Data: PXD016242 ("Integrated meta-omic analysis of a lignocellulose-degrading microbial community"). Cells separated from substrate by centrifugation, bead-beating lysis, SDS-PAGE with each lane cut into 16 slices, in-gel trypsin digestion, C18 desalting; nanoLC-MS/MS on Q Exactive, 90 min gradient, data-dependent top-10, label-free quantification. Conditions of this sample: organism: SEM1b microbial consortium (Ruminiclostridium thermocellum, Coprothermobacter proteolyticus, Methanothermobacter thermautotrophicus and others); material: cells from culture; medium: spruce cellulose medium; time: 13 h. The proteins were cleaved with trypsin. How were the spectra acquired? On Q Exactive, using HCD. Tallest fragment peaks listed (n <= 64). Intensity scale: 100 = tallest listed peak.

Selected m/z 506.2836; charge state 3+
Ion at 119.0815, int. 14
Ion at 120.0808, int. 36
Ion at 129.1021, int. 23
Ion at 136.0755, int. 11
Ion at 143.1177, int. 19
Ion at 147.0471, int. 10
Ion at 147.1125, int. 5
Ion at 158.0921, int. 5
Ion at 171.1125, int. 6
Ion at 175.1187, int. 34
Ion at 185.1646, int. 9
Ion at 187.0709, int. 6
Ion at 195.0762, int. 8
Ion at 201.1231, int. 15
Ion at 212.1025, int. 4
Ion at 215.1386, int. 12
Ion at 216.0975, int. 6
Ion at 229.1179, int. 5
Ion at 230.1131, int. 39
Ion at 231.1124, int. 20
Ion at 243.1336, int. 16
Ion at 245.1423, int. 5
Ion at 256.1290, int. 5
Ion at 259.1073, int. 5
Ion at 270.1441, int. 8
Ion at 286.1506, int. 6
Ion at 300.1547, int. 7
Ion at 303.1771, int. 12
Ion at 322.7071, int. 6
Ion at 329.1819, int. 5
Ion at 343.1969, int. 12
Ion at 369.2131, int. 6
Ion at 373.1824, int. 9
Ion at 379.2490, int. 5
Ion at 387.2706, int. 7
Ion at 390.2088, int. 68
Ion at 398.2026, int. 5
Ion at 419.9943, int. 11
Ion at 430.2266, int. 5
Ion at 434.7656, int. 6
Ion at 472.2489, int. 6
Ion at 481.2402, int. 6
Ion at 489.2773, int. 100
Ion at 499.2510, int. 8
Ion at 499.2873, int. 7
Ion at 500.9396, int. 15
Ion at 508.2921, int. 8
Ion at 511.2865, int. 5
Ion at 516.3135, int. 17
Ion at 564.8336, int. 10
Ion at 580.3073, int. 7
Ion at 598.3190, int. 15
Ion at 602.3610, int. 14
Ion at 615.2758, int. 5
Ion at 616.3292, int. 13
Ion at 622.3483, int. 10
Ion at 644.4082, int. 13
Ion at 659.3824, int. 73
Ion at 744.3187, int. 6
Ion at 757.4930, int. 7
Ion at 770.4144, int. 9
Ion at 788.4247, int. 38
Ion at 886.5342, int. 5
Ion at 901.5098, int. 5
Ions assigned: 175.12 = y(1) +R, 303.18 = y(2) +Q, 390.21 = y(3) +S, 489.28 = y(4) +V, 245.14 = y(4)^2+, 602.36 = y(5) +I, 659.38 = y(6) +G, 788.42 = y(7) +E, 901.51 = y(8) +L, 230.11 = b(2) +TQ, 343.20 = b(3) +L, 430.23 = b(4) +S, 616.33 = b(6) +SV, 158.09 = y(1)-NH3, 286.15 = y(2)-NH3, 373.18 = y(3)-NH3, 472.25 = y(4)-NH3, 770.41 = y(7)-H2O, 212.10 = b(2)-H2O, 499.25 = b(5)-H2O, 598.32 = b(6)-H2O, 143.12 = GI-CO internal, 171.11 = GI internal, 187.07 = EG internal, 201.12 = LS internal, 215.14 = LE-CO internal, 216.10 = SQ internal, 243.13 = LE internal, 300.15 = LEG internal, 329.18 = QLS internal
First choice: TQLSSVLEGIVSQR
Confidence: 99%
Modifications: none
Error: +2.2 ppm
Share of listed intensity explained: 64%
Cleavages seen: 11 of 13
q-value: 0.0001
Protein: Twitching motility protein PilT (pilT, B5Y8M1)
Residues: 254-267
Taxon: Coprothermobacter proteolyticus
Observed mass: 1515.829 Da
Stretches of unproven order: T1-Q2, S5-V6
Probable co-eluting peptide: QFDLEELKEVLR (3+, m/z 506.94): 387.27 = y(3), 516.31 = y(4), 644.41 = y(5), 757.49 = y(6), 886.53 = y(7)